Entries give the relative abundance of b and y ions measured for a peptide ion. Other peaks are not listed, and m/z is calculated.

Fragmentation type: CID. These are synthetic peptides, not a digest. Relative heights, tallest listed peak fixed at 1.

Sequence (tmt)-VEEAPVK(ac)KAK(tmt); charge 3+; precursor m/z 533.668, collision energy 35
> 288.208|0.11 (y3 2+)
> 329.239|0.05 (b1)
> 373.260|0.24 (y4 2+)
> 376.276|0.52 (y1)
> 422.795|0.03 (y5 2+)
> 447.313|1.00 (y2)
> 458.281|0.07 (b2)
> 471.321|0.23 (y6 2+)
> 506.839|0.58 (y7 2+)
> 512.797|0.61 (b7 2+)
> 571.361|0.04 (y8 2+)
> 575.408|0.63 (y3)
> 576.845|0.21 (b8 2+)
> 587.324|0.30 (b3)
> 612.363|0.26 (b9 2+)
> 635.882|0.08 (y9 2+)
> 658.361|0.48 (b4)
> 745.513|0.17 (y4)
> 755.414|0.04 (b5)
> 844.582|0.03 (y5)
> 854.482|0.34 (b6)
> 941.635|0.01 (y6)
> 1024.588|0.23 (b7)

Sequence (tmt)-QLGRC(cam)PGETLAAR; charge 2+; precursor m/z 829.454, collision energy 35
> 330.687|0.10 (y6 2+)
> 358.229|0.29 (b1)
> 359.198|0.05 (y7 2+)
> 430.277|0.05 (y4)
> 471.313|0.19 (b2)
> 487.740|0.10 (y9 2+)
> 499.774|0.05 (b7 2+)
> 528.334|0.14 (b3)
> 531.325|0.81 (y5)
> 564.295|0.24 (b8 2+)
> 565.790|0.05 (y10 2+)
> 594.301|0.10 (y11 2+)
> 614.819|0.24 (b9 2+)
> 650.843|0.19 (y12 2+)
> 671.361|0.52 (b10 2+)
> 684.435|0.33 (b4)
> 706.880|1.00 (b11 2+)
> 717.389|0.05 (y7)
> 742.398|0.90 (b12 2+)
> 814.442|0.76 (y8)
> 844.466|0.10 (b5)
> 974.472|0.52 (y9)
> 998.540|0.10 (b7)
> 1127.583|0.90 (b8)
> 1130.573|0.05 (y10)
> 1300.679|0.05 (y12)
> 1341.715|0.10 (b10)
> 1412.752|0.14 (b11)
> 1483.789|0.57 (b12)

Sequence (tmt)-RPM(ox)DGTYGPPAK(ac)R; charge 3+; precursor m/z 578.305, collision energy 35
> 175.119|0.06 (y1)
> 193.639|0.02 (b1 2+)
> 242.166|0.02 (b2 2+)
> 257.161|0.03 (y4 2+)
> 305.687|0.45 (y5 2+)
> 315.683|0.02 (b3 2+)
> 334.198|0.06 (y6 2+)
> 345.224|0.02 (y2)
> 373.197|1.00 (b4 2+)
> 386.271|0.04 (b1)
> 401.708|0.04 (b5 2+)
> 415.730|0.02 (y7 2+)
> 416.262|0.06 (y3)
> 452.231|0.09 (b6 2+)
> 466.253|0.02 (y8 2+)
> 513.314|0.35 (y4)
> 533.763|0.08 (b7 2+)
> 562.274|0.44 (b8 2+)
> 610.367|0.54 (y5)
> 659.327|0.03 (b10 2+)
> 667.389|0.46 (y6)
> 674.322|0.04 (y12 2+)
> 694.845|0.22 (b11 2+)
> 745.386|0.02 (b4)
> 779.898|0.34 (b12 2+)
> 802.408|0.02 (b5)
> 830.452|0.16 (y7)
> 903.456|0.03 (b6)
> 931.500|0.04 (y8)
> 988.521|0.72 (y9)
> 1066.519|0.01 (b7)
> 1103.548|0.01 (y10)
> 1123.540|0.03 (b8)

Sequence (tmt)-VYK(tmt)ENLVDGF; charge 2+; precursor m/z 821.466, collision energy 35
> 329.239|0.02 (b1)
> 546.826|0.15 (b5 2+)
> 603.368|0.22 (b6 2+)
> 652.903|0.24 (b7 2+)
> 710.416|1.00 (b8 2+)
> 738.927|0.07 (b9 2+)
> 849.560|0.01 (b3)
> 978.602|0.01 (b4)
> 1092.645|0.02 (b5)
> 1150.631|0.01 (y8)
> 1205.729|0.01 (b6)
> 1313.694|0.03 (y9)

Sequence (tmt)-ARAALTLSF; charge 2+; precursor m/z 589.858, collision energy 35
> 253.118|0.14 (y2)
> 300.195|0.02 (b4 2+)
> 301.207|0.02 (b1)
> 356.737|0.03 (b5 2+)
> 366.202|0.02 (y3)
> 407.261|0.24 (b6 2+)
> 457.308|0.03 (b2)
> 463.803|0.51 (b7 2+)
> 507.319|1.00 (b8 2+)
> 528.346|0.02 (b3)
> 580.334|0.29 (y5)
> 599.383|0.02 (b4)
> 712.467|0.07 (b5)
> 813.514|0.13 (b6)
> 878.509|0.02 (y8)
> 926.598|0.22 (b7)
> 1013.630|0.05 (b8)

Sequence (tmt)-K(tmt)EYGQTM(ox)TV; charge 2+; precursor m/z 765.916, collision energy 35
> 532.811|0.29 (b5 2+)
> 583.335|0.57 (b6 2+)
> 656.852|1.00 (b7 2+)
> 707.376|1.00 (b8 2+)
> 716.471|0.71 (b2)
> 1064.614|0.14 (b5)

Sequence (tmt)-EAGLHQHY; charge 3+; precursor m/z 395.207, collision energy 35
> 182.081|0.53 (y1)
> 292.632|0.49 (y4 2+)
> 319.140|0.08 (y2)
> 349.174|0.11 (y5 2+)
> 359.213|0.22 (b1)
> 369.211|0.19 (b5 2+)
> 377.685|0.34 (y6 2+)
> 413.204|0.31 (y7 2+)
> 430.250|0.17 (b2)
> 433.240|0.41 (b6 2+)
> 447.199|0.09 (y3)
> 487.271|1.00 (b3)
> 501.770|0.89 (b7 2+)
> 584.258|0.23 (y4)
> 600.355|0.39 (b4)
> 737.414|0.08 (b5)
> 865.473|0.15 (b6)

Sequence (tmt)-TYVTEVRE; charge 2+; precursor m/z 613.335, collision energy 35
> 304.162|0.02 (y2)
> 331.218|0.07 (b1)
> 403.230|0.95 (y3)
> 494.281|0.10 (b2)
> 532.273|0.02 (y4)
> 539.808|0.23 (b7 2+)
> 593.350|0.15 (b3)
> 633.320|0.06 (y5)
> 694.397|0.12 (b4)
> 732.389|0.06 (y6)
> 823.440|1.00 (b5)
> 895.452|0.13 (y7)
> 922.508|0.11 (b6)

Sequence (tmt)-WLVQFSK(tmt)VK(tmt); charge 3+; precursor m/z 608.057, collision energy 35
> 188.642|0.01 (y1 2+)
> 376.276|0.18 (y1)
> 416.250|0.22 (b1)
> 460.321|0.09 (y4 2+)
> 475.344|0.11 (y2)
> 529.334|0.18 (b2)
> 533.855|0.12 (y5 2+)
> 597.884|0.12 (y6 2+)
> 628.402|0.14 (b3)
> 647.418|0.36 (y7 2+)
> 674.413|0.13 (b7 2+)
> 703.960|0.30 (y8 2+)
> 723.947|0.19 (b8 2+)
> 756.461|0.10 (b4)
> 832.602|1.00 (y3)
> 903.529|0.04 (b5)
> 919.634|0.04 (y4)
> 990.561|0.02 (b6)
> 1066.703|0.04 (y5)
> 1194.761|0.02 (y6)
> 1293.829|0.01 (y7)

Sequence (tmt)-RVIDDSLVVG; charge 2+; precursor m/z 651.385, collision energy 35
> 387.260|0.03 (y4)
> 414.742|0.41 (b5 2+)
> 458.258|0.05 (b6 2+)
> 485.340|0.01 (b2)
> 514.801|0.29 (b7 2+)
> 564.335|1.00 (b8 2+)
> 589.319|0.01 (y6)
> 598.424|0.02 (b3)
> 613.869|0.62 (b9 2+)
> 713.451|0.06 (b4)
> 828.478|0.06 (b5)
> 915.510|0.02 (b6)
> 916.499|0.01 (y9)
> 1028.594|0.12 (b7)
> 1127.662|0.17 (b8)

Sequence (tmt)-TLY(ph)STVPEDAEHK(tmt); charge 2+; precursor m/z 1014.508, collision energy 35
> 331.218|0.02 (b1)
> 376.276|0.11 (y1)
> 444.302|0.03 (b2)
> 513.335|0.16 (y2)
> 577.306|0.01 (y8 2+)
> 642.377|0.04 (y3)
> 671.346|0.01 (y10 2+)
> 687.332|0.06 (b3)
> 713.414|0.50 (y4)
> 774.364|0.02 (b4)
> 792.861|0.03 (y11 2+)
> 826.874|0.01 (b12 2+)
> 828.441|0.13 (y5)
> 849.403|0.03 (y12 2+)
> 875.411|0.07 (b5)
> 957.484|0.27 (y6)
> 974.480|0.74 (b6)
> 1054.537|1.00 (y7)
> 1153.605|0.09 (y8)
> 1200.575|0.07 (b8)
> 1254.653|0.06 (y9)
> 1315.602|0.24 (b9)
> 1341.685|0.08 (y10)
> 1515.682|0.06 (b11)
> 1584.714|0.03 (y11)
> 1652.741|0.06 (b12)
> 1697.798|0.03 (y12)

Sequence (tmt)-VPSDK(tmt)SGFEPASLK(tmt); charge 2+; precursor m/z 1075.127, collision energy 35
> 376.276|0.31 (y1)
> 489.360|0.08 (y2)
> 628.350|0.15 (b4)
> 744.482|0.23 (y5)
> 761.456|0.31 (y10 2+)
> 911.012|1.00 (y13 2+)
> 985.608|0.08 (b5)
> 1020.593|0.08 (y7)
> 1405.773|0.15 (b9)
> 1521.904|0.15 (y10)
> 1821.016|0.15 (y13)